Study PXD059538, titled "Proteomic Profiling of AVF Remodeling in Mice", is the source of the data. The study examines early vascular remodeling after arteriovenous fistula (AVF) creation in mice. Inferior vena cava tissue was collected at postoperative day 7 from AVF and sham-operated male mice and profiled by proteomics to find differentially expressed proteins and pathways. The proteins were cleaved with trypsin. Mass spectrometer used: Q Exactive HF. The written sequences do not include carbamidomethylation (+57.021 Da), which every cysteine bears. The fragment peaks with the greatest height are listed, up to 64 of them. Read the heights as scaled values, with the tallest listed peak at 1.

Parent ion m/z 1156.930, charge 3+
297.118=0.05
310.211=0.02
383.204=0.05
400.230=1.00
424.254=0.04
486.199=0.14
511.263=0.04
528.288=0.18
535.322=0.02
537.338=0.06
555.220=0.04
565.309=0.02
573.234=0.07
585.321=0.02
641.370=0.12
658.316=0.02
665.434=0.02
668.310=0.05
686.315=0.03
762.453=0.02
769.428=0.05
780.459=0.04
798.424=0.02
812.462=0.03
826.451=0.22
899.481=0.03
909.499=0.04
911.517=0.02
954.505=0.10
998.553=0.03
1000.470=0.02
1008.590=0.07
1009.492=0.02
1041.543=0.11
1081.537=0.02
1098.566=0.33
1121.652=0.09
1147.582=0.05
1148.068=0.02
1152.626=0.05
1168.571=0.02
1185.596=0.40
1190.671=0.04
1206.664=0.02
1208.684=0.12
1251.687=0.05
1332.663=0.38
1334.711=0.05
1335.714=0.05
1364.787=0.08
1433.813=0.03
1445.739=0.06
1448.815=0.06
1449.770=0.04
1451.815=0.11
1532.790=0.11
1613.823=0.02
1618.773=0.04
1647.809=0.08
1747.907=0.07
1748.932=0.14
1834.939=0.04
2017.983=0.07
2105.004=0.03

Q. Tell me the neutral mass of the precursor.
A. By the relation M = (m/z − 1.00728) × 3, M is 3467.768 Da.

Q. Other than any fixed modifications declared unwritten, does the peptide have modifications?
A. Nope.

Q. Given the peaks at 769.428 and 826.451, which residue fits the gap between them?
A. The distance between the peaks is 57.023, which fits the residue mass of glycine (G), 57.021.

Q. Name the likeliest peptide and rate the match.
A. GSVPIVNLKDEVLSPSWDSLFSGSQGQLQPGAR [confident, 99%]

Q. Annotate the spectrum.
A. 400.230 [y4+], 1185.596 [y12+], 1332.663 [y13+], 1098.566 [y11+], 826.451 [y8+], 528.288 [y5+], 486.199 [internal PSWD], 641.370 [y6+], 1532.790 [y15+], 1451.815 [b14+], 1041.543 [y10+], 954.505 [y9+], 1647.809 [y16+], 1364.787 [b13+], 573.234 [internal PSWDS], 2017.983 [y19+], 1445.739 [y14+], 537.338 [internal PIVNL], 383.204 [y4-NH3+], 1152.626 [b11+], 1251.687 [b12+], 769.428 [y7+], 424.254 [internal PIVN], 780.459 [b8+], 511.263 [y5-NH3+], 686.315 [internal PSWDSL], 2105.004 [y20+], 1433.813 [b14-H2O+], 665.434 [internal PIVNLK], 535.322 [b6-H2O+], 1081.537 [y11-NH3+], 658.316 [y13-NH3++], 762.453 [b8-H2O+], 1168.571 [y12-NH3+], 1000.470 [y19-H2O++], 1009.492 [y19++], 310.211 [internal VPI]

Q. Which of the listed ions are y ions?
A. y4, y5, y6, y7, y8, y9, y10, y11, y12, y13, y14, y15, y16, y19 and y20.

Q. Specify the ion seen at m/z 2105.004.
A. What appears at m/z 2105.004 is y20+, namely the last 20 residues (SPSWDSLFSGSQGQLQPGAR), charge 1+.

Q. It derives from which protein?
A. Collagen alpha-1(XVIII) chain (Col18a1, P39061), residues 1657 to 1689.

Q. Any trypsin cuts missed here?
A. The enzyme failed to cut after K9, giving a count of 1.